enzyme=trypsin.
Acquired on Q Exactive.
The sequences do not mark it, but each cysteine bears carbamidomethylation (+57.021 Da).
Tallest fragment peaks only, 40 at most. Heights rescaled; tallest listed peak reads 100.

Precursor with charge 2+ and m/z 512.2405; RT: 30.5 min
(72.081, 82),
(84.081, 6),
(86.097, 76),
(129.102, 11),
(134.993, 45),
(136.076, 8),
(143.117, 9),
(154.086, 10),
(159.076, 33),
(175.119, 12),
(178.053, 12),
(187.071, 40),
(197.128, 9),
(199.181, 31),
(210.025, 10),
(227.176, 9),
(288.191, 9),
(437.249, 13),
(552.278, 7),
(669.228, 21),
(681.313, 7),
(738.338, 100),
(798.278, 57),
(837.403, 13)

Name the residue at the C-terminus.
Arginine, written R.

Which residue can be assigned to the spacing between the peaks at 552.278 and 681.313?
Delta = 129.035; match: glutamate (E) (residue mass 129.043).

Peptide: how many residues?
9 residues long.

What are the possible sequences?
DAVGEDVYR
Confidence: 0.99
Alternatives: -

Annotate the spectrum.
- 72.08: V immonium
- 136.08: Y immonium
- 159.08: a2
- 175.12: y1
- 187.07: b2
- 437.25: y3
- 552.28: y4
- 681.31: y5
- 738.34: y6
- 837.40: y7

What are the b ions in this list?
b2.